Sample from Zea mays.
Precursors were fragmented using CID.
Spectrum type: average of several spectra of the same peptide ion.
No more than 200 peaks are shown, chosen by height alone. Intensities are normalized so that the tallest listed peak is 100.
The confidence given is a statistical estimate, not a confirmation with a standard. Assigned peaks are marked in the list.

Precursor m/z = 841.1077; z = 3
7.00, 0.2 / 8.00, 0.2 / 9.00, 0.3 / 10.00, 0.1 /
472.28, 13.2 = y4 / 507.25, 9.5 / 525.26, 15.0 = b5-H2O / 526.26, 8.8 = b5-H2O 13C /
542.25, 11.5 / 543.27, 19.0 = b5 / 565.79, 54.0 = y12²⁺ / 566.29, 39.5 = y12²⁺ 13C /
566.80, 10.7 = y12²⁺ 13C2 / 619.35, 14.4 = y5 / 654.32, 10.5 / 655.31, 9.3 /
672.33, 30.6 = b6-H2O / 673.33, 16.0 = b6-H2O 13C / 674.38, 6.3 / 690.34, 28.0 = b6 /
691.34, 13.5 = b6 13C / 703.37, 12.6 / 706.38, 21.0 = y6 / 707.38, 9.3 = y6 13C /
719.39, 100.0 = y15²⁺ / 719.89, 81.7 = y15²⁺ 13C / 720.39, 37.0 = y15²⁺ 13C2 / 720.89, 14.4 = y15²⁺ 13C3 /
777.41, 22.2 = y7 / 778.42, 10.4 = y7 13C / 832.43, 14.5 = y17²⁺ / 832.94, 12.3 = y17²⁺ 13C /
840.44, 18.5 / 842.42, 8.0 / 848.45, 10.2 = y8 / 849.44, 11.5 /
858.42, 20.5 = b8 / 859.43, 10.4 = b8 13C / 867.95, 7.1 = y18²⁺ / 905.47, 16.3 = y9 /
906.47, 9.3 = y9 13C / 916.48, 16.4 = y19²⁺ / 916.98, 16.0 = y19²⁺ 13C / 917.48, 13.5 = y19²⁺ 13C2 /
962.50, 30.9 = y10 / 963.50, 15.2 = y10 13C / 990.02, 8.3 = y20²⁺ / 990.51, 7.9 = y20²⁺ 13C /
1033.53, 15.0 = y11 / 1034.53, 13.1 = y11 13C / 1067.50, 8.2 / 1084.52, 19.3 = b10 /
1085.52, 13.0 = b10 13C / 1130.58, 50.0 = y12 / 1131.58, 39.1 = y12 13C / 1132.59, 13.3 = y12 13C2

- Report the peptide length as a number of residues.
  Its length is 25 residues.

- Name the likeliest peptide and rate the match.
  EQALTFPAPEPPLPAGGAASFPSLR
Confidence: confident, 99%
Other candidates: n/a

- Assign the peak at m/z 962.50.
  The signal at m/z 962.50 corresponds to y10, namely the last 10 residues (GGAASFPSLR), charge 1+.

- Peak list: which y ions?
  y4, y5, y6, y7, y8, y9, y10, y11, y12, y15, y17, y18, y19 and y20.

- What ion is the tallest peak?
  It is y15²⁺ at m/z 719.39: the last 15 residues (PPLPAGGAASFPSLR), charge 2+.

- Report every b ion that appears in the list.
  b5, b6, b8 and b10.